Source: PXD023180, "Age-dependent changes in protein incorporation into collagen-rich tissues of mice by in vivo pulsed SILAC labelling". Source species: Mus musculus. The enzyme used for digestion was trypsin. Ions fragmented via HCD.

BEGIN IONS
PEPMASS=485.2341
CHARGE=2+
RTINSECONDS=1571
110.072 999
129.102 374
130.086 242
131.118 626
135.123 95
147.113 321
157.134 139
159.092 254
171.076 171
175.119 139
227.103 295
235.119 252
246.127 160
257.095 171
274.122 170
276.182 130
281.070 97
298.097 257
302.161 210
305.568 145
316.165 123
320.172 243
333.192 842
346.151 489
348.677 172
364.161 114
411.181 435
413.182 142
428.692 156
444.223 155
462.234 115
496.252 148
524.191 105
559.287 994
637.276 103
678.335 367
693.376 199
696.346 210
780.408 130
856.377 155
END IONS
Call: LC(+57.02)HPEWK
Conf.: near certain
Calculated mass: 968.4538 Da
Share of listed intensity explained: 75%
Bond coverage: 6 of 6
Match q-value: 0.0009
Precursor neutral mass: 968.454 Da
Residues whose order the peaks leave open: none
Assignments:
110.072 → imm(H)
129.102 → y1-H2O
130.086 → y1-NH3
147.113 → y1
159.092 → imm(W)
227.103 → int. PE
235.119 → int. HP
246.127 → a2
274.122 → b2
298.097 → int. C(+57.02)H
316.165 → y2-NH3
333.192 → y2
346.151 → int. HPE-H2O
348.677 → y5^2
364.161 → int. HPE
411.181 → b3
413.182 → int. PEW
428.692 → y6^2
444.223 → y3-H2O
462.234 → y3
524.191 → int. C(+57.02)HPE
559.287 → y4
637.276 → b5
678.335 → y5-H2O
696.346 → y5
856.377 → y6